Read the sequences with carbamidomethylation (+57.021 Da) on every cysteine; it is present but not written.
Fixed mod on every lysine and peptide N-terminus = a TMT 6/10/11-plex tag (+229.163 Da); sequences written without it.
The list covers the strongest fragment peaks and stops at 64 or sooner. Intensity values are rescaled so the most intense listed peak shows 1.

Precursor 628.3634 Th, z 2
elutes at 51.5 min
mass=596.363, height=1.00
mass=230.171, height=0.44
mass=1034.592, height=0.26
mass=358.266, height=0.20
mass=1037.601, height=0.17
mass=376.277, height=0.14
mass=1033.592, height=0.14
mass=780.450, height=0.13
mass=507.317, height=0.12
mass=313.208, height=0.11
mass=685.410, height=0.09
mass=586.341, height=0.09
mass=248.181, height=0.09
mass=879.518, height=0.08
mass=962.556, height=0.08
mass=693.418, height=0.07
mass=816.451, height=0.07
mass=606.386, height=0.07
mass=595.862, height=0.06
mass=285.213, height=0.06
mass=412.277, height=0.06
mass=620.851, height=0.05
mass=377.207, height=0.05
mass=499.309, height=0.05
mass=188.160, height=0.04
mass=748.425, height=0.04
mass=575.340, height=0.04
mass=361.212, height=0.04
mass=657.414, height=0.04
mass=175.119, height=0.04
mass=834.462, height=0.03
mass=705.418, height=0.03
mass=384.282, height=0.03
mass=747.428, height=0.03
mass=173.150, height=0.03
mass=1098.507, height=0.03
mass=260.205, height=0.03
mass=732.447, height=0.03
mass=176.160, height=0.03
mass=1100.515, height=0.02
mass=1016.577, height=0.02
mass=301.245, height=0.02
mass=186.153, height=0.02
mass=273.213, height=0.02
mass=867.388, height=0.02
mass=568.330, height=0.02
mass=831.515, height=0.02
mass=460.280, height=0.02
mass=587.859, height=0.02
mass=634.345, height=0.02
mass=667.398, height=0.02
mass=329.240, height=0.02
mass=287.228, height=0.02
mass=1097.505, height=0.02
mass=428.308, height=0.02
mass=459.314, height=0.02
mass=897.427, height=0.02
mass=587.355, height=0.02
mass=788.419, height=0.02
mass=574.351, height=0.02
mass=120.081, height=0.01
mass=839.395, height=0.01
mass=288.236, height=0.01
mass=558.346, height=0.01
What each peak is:
376.28  y1 +K
507.32  y2 +M
606.39  y3 +V
693.42  y4 +S
780.45  y5 +S
879.52  y6 +V
377.21  b1 +M[+15.9949]
358.27  y1-H2O
412.28  b2-CH4SO
499.31  b3-CH4SO
586.34  b4-CH4SO
685.41  b5-CH4SO
816.45  b6-CH4SO
596.36  precursor-CH4SO 2+
230.17  intact tag
Shortlist:
* M[+15.9949]VSSVMK (90%)
Modifications: oxidation on M1; Molecular formula: C48[13C]8H100N10[15N]2O15S2; Theoretical neutral mass: 1254.7082 Da; Precursor error: +3.3 ppm; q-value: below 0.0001; Measured neutral mass: 1254.712 Da; Order not fixed by the main ion series: none

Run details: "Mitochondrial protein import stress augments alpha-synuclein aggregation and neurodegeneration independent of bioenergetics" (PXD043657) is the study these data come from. The sample material stems from Mus musculus. Proteolysis: trypsin. What were the spectra measured on? Orbitrap Fusion Lumos.